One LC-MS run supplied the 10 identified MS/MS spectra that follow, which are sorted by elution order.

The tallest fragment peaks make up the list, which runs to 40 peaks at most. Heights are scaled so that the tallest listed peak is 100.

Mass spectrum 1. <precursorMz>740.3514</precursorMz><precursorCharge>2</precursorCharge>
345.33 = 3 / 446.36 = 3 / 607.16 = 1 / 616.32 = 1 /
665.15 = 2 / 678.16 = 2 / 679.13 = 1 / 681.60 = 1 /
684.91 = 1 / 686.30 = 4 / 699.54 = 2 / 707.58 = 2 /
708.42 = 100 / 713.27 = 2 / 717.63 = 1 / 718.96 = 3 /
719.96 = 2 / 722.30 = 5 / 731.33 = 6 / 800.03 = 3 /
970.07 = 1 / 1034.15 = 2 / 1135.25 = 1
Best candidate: [TMT6plex]-DTPQEM[Oxidation]EQTR
Confidence in the match: very likely
Neutral mass: 1478.688 Da | Order not shown by the fragments: D1-T2, P3-E5, M6-R10
Explained peaks: 1034.15 = y8; 800.03 = b5; 731.33 = parent-18^2+

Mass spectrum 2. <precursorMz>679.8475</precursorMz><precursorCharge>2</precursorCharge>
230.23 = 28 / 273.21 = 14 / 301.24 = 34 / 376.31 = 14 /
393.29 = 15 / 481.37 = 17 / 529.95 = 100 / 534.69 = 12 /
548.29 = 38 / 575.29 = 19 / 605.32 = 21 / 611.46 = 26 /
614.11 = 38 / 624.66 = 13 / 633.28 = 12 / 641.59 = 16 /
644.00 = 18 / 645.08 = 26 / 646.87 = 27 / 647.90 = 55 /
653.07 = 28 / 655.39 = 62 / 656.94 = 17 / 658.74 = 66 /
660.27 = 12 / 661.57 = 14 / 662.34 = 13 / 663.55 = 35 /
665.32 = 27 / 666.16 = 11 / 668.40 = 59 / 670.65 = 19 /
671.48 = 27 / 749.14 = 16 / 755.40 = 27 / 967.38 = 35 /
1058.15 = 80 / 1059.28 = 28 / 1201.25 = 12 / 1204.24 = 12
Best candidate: [TMT6plex]-APPC[Carbamidomethyl]GGMGNLR
Confidence in the match: very likely
Neutral mass: 1357.680 Da | Order not shown by the fragments: P3-C4, G5-R11
Explained peaks: 481.37 = y9^2+; 1058.15 = y10; 529.95 = y10^2+; 301.24 = b1; 655.39 = b4; 273.21 = a1; 670.65 = parent-18^2+; 1059.28 = y10 isotope

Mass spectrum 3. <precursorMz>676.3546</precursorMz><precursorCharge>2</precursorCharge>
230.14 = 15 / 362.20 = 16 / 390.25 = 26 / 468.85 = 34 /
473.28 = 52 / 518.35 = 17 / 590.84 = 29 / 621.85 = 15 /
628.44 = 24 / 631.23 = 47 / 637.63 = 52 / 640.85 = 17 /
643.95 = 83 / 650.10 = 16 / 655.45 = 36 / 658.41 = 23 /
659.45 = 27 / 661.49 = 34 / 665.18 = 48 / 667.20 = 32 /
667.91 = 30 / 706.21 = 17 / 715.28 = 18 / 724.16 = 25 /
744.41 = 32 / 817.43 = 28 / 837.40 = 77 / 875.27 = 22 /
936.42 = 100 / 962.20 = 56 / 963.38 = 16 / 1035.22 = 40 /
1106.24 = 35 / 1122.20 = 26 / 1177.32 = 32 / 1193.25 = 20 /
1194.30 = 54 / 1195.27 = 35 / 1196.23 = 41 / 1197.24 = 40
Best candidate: [TMT6plex]-C[Carbamidomethyl]SC[Carbamidomethyl]SLVVAAR
Confidence in the match: near certain
Neutral mass: 1350.695 Da | Order not shown by the fragments: none
Explained peaks: 628.44 = y6; 715.28 = y7; 875.27 = y8; 962.20 = y9; 390.25 = b1; 724.16 = b4; 837.40 = b5; 936.42 = b6; 1035.22 = b7; 1106.24 = b8; 1177.32 = b9; 706.21 = b4-18; 362.20 = a1; 667.20 = parent-18^2+; 963.38 = y9 isotope

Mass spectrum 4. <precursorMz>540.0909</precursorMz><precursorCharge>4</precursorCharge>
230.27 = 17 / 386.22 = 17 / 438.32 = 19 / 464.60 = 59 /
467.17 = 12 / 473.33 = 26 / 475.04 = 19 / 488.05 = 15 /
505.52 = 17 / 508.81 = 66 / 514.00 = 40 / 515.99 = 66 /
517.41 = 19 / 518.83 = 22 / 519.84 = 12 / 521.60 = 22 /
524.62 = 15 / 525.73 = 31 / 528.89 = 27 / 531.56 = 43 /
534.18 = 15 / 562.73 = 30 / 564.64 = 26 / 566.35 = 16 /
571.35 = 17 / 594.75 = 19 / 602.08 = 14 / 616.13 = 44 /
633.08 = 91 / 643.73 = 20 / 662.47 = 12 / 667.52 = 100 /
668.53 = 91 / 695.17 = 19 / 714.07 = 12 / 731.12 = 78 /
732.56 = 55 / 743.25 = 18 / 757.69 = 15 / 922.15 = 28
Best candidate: [TMT6plex]-GK[TMT6plex]PSSDTVPK[TMT6plex]PK[TMT6plex]
Confidence in the match: near certain
Neutral mass: 2156.334 Da | Order not shown by the fragments: G1-K2, P3-D6, P9-K10, P11-K12
Explained peaks: 473.33 = y2; 464.60 = y4^2+; 514.00 = y5^2+; 564.64 = y6^2+; 757.69 = y10^2+; 505.52 = y10^3+; 515.99 = b6^2+; 566.35 = b7^2+; 616.13 = b8^2+; 562.73 = b10^3+

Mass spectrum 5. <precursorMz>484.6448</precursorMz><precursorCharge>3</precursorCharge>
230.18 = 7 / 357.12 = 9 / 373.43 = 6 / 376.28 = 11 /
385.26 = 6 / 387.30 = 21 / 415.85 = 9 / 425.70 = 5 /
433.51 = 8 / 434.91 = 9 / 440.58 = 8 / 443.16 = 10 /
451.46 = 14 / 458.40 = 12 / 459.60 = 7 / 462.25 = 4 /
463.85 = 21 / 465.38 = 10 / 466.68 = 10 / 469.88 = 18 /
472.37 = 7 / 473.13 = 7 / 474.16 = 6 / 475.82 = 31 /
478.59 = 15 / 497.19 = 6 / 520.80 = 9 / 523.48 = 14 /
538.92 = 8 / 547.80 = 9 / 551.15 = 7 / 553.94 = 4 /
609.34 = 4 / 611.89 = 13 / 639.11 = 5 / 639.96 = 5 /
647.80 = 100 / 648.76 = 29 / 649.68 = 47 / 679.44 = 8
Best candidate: [TMT6plex]-K[TMT6plex]GEGVFK[TMT6plex]
Confidence in the match: very likely
Neutral mass: 1450.913 Da | Order not shown by the fragments: G2-E3
Explained peaks: 376.28 = y1; 523.48 = y2; 679.44 = y4; 433.51 = y6^2+; 387.30 = b3^2+; 415.85 = b4^2+; 465.38 = b5^2+; 538.92 = b6^2+

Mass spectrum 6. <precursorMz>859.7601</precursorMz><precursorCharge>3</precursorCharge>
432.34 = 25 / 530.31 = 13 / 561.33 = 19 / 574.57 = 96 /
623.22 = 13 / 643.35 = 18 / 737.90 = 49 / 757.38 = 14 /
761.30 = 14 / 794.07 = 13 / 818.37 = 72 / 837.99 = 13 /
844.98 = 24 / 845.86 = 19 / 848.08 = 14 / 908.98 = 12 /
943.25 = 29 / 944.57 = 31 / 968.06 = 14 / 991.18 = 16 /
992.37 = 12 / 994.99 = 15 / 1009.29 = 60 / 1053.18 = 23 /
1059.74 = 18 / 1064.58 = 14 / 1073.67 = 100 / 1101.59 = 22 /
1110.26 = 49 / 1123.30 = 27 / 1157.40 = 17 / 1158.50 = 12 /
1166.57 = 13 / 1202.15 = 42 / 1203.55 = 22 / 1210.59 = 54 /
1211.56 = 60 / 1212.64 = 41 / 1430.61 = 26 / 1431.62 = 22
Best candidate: [TMT6plex]-ENGINGELTSADRETAEEVSAR
Confidence in the match: near certain
Neutral mass: 2576.258 Da | Order not shown by the fragments: G6-E7, L8-D12, E14-T15
Explained peaks: 432.34 = y4; 561.33 = y5; 761.30 = y7; 574.57 = y10^2+; 818.37 = y15^2+; 968.06 = y18^2+; 1053.18 = y20^2+; 1110.26 = y21^2+; 530.31 = b3; 643.35 = b4; 757.38 = b5; 943.25 = b7; 1430.61 = b12; 794.07 = b13^2+; 908.98 = b15^2+; 944.57 = b16^2+; 1009.29 = b17^2+; 1073.67 = b18^2+; 1123.30 = b19^2+; 1166.57 = b20^2+; 1202.15 = b21^2+; 1064.58 = b18-18^2+; 1157.40 = b9 or b20-18^2+; 1431.62 = b12 isotope

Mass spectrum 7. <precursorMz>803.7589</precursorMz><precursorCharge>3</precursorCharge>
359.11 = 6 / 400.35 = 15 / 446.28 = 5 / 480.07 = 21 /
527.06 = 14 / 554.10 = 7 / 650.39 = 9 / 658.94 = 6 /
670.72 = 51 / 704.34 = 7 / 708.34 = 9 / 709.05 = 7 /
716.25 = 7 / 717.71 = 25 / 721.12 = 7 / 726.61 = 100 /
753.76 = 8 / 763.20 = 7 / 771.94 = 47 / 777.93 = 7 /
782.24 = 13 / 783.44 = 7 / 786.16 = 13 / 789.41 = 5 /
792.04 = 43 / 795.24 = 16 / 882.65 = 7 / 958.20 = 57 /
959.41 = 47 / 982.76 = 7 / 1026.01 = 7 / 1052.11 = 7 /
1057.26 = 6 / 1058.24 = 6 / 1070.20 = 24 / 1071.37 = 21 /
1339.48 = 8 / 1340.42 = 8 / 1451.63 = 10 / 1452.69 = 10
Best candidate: [TMT6plex]-VAPGPSSGSTPGQVPGSSALSSPR
Confidence in the match: very likely
Neutral mass: 2408.255 Da | Order not shown by the fragments: V1-A2, P3-G4, P5-T10, P11-Q13, P15-L20, S22-R24
Explained peaks: 359.11 = y3; 446.28 = y4; 958.20 = y10; 1057.26 = y11; 1339.48 = y14; 670.72 = y14^2+; 400.35 = b2; 554.10 = b4; 1451.63 = b14; 726.61 = b14^2+; 982.76 = b20^2+; 1026.01 = b21^2+; 786.16 = y8-18; 480.07 = y10^2+ or b3-17; 1340.42 = y14 isotope; 1452.69 = b14 isotope

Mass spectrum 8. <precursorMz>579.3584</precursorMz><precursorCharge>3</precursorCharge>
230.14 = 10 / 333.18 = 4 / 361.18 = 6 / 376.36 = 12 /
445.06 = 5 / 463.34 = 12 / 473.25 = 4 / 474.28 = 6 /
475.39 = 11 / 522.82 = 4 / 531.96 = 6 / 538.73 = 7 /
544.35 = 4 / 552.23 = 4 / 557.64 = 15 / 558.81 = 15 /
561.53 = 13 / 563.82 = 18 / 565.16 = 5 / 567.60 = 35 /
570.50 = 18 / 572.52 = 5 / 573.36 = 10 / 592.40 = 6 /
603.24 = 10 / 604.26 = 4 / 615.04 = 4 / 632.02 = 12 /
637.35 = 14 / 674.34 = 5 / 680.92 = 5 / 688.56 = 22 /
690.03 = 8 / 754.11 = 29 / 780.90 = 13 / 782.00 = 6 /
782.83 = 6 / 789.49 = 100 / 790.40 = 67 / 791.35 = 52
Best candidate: [TMT6plex]-MIEAIK[TMT6plex]ESK[TMT6plex]
Confidence in the match: near certain
Neutral mass: 1735.053 Da | Order not shown by the fragments: none
Explained peaks: 376.36 = y1; 463.34 = y2; 592.40 = y3; 475.39 = y4^2+; 531.96 = y5^2+; 567.60 = y6^2+; 632.02 = y7^2+; 688.56 = y8^2+; 361.18 = b1; 474.28 = b2; 603.24 = b3; 674.34 = b4; 637.35 = b7^2+; 680.92 = b8^2+; 563.82 = b6-18^2+; 333.18 = a1; 604.26 = b3 isotope

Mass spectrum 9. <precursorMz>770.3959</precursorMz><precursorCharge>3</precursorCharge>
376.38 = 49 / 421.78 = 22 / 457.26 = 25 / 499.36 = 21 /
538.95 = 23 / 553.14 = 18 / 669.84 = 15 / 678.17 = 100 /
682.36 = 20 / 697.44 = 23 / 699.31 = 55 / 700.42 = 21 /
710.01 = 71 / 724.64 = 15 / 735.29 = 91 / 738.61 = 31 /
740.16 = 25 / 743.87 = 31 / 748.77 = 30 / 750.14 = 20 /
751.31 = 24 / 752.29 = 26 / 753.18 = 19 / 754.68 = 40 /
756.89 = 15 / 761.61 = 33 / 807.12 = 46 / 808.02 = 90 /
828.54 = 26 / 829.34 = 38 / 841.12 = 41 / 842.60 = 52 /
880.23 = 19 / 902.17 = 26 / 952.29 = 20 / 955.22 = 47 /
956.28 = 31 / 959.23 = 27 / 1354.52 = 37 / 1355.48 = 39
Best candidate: [TMT6plex]-LNPQC[Carbamidomethyl]IPYTLQNHYYR
Confidence in the match: very likely
Neutral mass: 2308.166 Da | Order not shown by the fragments: L1-N2, P3-Q4, P7-L10, N12-R16
Explained peaks: 752.29 = y5; 880.23 = y6; 1354.52 = y10; 678.17 = y10^2+; 457.26 = b2; 682.36 = b4; 842.60 = b5; 421.78 = b5^2+; 955.22 = b6; 538.95 = y8-18^2+; 956.28 = b6 isotope; 1355.48 = y10 isotope

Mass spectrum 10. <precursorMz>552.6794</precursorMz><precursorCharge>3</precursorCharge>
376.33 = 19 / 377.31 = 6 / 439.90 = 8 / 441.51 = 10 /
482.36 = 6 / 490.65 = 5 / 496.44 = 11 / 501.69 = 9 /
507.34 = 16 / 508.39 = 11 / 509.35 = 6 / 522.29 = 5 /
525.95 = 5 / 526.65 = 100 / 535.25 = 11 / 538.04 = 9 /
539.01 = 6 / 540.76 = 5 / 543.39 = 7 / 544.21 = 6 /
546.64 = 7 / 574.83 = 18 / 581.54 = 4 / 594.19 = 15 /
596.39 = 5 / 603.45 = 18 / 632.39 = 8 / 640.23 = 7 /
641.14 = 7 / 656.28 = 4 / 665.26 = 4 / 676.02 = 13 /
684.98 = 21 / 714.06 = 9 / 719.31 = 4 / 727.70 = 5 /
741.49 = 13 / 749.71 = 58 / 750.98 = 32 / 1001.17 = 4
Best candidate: [TMT6plex]-YK[TMT6plex]QLLTYIR
Confidence in the match: near certain
Neutral mass: 1655.016 Da | Order not shown by the fragments: K2-Q3, L5-T6
Explained peaks: 665.26 = y5; 632.39 = y8^2+; 439.90 = b3^2+; 496.44 = b4^2+; 603.45 = b6^2+; 684.98 = b7^2+; 741.49 = b8^2+; 535.25 = y4-17; 676.02 = b7-18^2+

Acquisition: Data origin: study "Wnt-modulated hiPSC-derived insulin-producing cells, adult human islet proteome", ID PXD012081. The sample under study is from Homo sapiens. Recorded for this sample: run type: fraction series; material: hiPSC-derived pancreatic endocrine cells and adult pancreatic islets (mixed in TMT pool); extract: basic pH reversed-phase peptide fraction. Protease: trypsin. Acquisition: CID on Orbitrap Fusion. The fragment scans are low resolution (about ±0.5 m/z).